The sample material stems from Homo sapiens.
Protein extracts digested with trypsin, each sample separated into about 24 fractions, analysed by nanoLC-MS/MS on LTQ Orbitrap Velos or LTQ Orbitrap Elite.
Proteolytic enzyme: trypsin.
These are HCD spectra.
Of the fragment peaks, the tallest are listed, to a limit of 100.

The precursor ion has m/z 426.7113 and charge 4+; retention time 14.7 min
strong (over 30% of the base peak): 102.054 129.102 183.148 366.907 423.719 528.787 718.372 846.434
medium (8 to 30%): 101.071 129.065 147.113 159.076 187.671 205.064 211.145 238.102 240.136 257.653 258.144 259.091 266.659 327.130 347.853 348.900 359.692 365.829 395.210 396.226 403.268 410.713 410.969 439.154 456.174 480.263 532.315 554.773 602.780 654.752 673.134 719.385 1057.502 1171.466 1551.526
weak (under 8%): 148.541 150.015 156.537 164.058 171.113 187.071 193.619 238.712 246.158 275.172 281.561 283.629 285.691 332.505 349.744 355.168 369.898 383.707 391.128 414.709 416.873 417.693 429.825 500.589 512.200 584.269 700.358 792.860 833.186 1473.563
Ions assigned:
- imm(Q), 101.07
- imm(E), 102.05
- y1-H2O, 129.10
- y1, 147.11
- b2, 205.06
- y4-H2O²⁺, 257.65
- y2-NH3, 258.14
- y4²⁺, 266.66
- y2, 275.17
- b4-CH4SO, 327.13
- y6²⁺, 359.69
- b4, 391.13
- y7²⁺, 395.21
- internal PIGAG, 396.23
- y3, 403.27
- precursor-CH4SO⁴⁺, 410.71
- y8-H2O²⁺, 414.71
- y8²⁺, 423.72
- b5-CH4SO, 456.17
- y9²⁺, 480.26
- y14³⁺, 500.59
- y10²⁺, 528.79
- y4, 532.32
- b6-CH4SO, 584.27
- y6-H2O, 700.36
- y6, 718.37
- y8, 846.43
ID: M[+15.9949]GGEEKPIGAGEEKQK (near certain, 99%)
Mods: oxidation on M1; Calculated mass: 1702.8196 Da; Precursor error: -2.1 ppm; Share of listed intensity explained: 56%; Backbone bonds with an ion: 11 of 15; Source protein: Threonine--tRNA ligase 1, cytoplasmic (TARS1, P26639); Order not shown by the fragments: M1-G2, G3-E4, E5-K6, G11-E12